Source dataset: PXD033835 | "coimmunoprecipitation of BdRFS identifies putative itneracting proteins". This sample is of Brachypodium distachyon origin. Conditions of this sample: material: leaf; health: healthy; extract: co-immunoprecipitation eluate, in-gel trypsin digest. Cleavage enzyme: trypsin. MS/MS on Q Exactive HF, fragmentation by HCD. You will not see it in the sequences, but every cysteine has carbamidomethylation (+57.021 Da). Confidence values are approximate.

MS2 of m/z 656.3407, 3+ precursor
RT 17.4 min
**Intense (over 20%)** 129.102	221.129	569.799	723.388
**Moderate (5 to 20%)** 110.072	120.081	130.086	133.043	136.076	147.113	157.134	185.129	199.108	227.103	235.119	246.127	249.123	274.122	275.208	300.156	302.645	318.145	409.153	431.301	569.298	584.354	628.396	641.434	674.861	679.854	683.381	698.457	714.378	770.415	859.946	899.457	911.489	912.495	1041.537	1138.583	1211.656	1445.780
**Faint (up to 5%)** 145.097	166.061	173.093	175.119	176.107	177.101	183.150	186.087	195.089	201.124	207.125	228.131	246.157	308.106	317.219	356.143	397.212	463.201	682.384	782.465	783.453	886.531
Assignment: TFCIPHGGGGPGMGPIGVKK (0.99)
Chemical formula: C87H139N25O23S2
Mass error: +4.3 ppm
Matched intensity: 58%
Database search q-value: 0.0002
Source protein: Glycine cleavage system P protein (LOC100845191, I1HQW3)
Location: 767-786
Protein's organism: Brachypodium distachyon
Peak labels:
  147.113 y1
  275.208 y2
  431.301 y4
  641.434 y6
  698.457 y7
  1211.656 y14
  674.861 y15++
  1445.780 y16
  723.388 y16++
  859.946 y18++
  249.123 b2
  409.153 b3
  129.102 y1-H2O
  130.086 y1-NH3
  221.129 a2
  195.089 int. HG
  207.125 int. PH-CO
  235.119 int. PH
  246.127 int. CI-CO
  274.122 int. CI
  308.106 int. FC
  110.072 imm. H
  120.081 imm. F
  133.043 imm. C(cam)